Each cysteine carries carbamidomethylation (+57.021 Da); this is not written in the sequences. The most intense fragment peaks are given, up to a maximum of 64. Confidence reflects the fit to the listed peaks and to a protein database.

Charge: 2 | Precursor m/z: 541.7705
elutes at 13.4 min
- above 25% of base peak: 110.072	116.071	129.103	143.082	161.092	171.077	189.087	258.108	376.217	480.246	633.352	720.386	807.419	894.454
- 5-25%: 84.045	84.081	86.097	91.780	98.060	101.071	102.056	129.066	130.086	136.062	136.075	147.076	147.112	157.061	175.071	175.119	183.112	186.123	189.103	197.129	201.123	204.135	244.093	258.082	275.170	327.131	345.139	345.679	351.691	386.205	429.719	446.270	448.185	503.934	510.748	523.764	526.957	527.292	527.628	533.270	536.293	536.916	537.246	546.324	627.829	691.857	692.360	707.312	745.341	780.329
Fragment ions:
mz,ion
147.112,y1
204.135,y2
275.170,y3
376.217,y4
546.324,y6
633.352,y7
720.386,y8
807.419,y9
894.454,y10
189.087,b2
707.312,b8
129.103,y1-H2O
130.086,y1-NH3
186.123,y2-H2O
351.691,y8-H2O^2
171.077,b2-H2O
258.108,b3-H2O
345.139,b4-H2O
161.092,a2
101.071,int AG-CO
129.066,int AG
147.076,int SS-CO
157.061,int SS-H2O
175.071,int SS
84.081,K-NH3 immonium
86.097,L/I immonium
Matches:
  STSSSSGLTAGK | secure
Molecular formula: C42H75N13O20 | Monoisotopic mass: 1081.5251 Da | Error: +1.2 ppm | Protein match: MICOS complex subunit Mic60 (Immt, Q8CAQ8) | Protein positions: 34-45 | Taxon: Mus musculus | Neutral mass: 1081.526 Da | Peptide ends: one end was not made by the enzyme

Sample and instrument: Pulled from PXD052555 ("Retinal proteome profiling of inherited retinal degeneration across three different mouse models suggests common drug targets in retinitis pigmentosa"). The analysed material came from Mus musculus. Sample conditions: material: retina; genotype: Pde6b rd10 homozygous; health: retinitis pigmentosa model; time: postnatal day 38; setting: dark rearing to postnatal day 28, then cyclic light rearing for 9 days; sex: male. Digestion enzyme: trypsin. Spectra were acquired by HCD fragmentation; the instrument was Q Exactive.